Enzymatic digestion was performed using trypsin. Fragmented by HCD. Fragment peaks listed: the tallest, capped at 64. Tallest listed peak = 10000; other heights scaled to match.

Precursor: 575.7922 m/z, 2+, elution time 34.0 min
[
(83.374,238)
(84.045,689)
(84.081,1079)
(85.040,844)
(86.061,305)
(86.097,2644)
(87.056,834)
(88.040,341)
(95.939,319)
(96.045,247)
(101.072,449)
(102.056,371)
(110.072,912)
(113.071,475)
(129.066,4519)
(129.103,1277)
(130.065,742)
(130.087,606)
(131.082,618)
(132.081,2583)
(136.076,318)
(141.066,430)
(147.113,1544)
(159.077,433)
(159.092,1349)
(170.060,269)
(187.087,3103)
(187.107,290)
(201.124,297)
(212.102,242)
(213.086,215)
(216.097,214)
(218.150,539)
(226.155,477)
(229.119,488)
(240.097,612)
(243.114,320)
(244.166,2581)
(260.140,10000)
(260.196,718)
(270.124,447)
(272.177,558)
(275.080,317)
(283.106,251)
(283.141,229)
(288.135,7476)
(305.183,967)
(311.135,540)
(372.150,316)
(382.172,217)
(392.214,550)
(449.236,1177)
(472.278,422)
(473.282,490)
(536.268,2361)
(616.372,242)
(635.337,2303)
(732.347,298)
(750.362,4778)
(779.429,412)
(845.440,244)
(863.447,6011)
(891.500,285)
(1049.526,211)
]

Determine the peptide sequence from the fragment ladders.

In neutral form, the 2+ precursor at m/z 575.7922 has a mass of 1149.570 Da.

The y ladder begins at 19.018 (water plus a proton) and is read from the C-terminus:
y1 147.113: +128.095 = K
y2 218.150: +71.037 = A
y3 305.183: +87.033 = S
y4 392.214: +87.031 = S
y5 449.236: +57.022 = G
y6 536.268: +87.032 = S
y7 635.337: +99.069 = V
y8 750.362: +115.025 = D
y9 863.447: +113.085 = L/I
y10 1049.526: +186.079 = W
Subtracting the last y ion from MH+: 101.05 = T

TWIDVSGSSAK is the matched peptide, and its calculated mass is 1149.567 Da. The steps do not tell L from I, so the letters chosen there are not shown by the ladders.

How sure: secure
Fragment annotation:
ion	m/z
imm. K-NH3	84.081
imm. L/I	86.097
imm. D	88.040
y1-H2O+	129.103
y1-NH3+	130.087
internal SA-CO	131.082
internal SA-H2O	141.066
y1+	147.113
internal SA	159.077
imm. W	159.092
internal VS	187.107
y2-NH3+	201.124
y2+	218.150
internal ID	229.119
a2+	260.140
b2-H2O+	270.124
b2+	288.135
y3+	305.183
y4+	392.214
y5+	449.236
y6+	536.268
y7+	635.337
y8-H2O+	732.347
y8+	750.362
y9-H2O+	845.440
y9+	863.447
y10+	1049.526